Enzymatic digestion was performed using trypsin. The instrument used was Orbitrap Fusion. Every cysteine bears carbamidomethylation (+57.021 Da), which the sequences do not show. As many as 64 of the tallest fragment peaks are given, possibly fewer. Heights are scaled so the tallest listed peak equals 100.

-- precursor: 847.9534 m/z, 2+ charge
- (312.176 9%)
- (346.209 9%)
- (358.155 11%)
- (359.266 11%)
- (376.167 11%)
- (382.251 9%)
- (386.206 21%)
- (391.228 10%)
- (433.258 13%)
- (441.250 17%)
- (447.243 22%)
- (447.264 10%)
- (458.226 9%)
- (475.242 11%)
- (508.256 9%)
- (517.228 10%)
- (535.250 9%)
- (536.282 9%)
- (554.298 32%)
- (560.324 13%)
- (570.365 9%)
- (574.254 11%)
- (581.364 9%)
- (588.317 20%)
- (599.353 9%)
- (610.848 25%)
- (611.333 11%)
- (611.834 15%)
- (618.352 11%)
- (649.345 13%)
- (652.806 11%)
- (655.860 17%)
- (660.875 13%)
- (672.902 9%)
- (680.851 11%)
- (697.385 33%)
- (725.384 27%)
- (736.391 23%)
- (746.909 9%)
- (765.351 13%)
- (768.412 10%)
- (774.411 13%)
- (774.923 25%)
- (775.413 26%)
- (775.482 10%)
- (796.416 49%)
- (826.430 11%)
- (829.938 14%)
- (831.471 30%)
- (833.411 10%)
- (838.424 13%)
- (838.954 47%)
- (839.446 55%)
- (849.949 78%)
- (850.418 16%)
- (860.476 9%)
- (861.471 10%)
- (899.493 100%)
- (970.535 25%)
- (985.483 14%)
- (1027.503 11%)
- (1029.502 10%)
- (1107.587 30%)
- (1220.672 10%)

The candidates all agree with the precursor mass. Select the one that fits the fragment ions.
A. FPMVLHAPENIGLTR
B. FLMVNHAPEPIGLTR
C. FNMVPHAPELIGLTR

Answer: A (FPMVLHAPENIGLTR).

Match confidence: very high
Fragment assignments: 899.493: y8, 970.535: y9, 1107.587: y10, 554.298: y10^2+, 1220.672: y11, 610.848: y11^2+, 774.411: y14^2+, 376.167: b3, 475.242: b4, 588.317: b5, 725.384: b6, 796.416: b7, 447.243: b8^2+, 441.250: y8-18^2+, 358.155: b3-18, 560.324: a5, 697.385: a6, 838.954: p-18^2+, 839.446: p-17^2+, 649.345: internal PMVLHA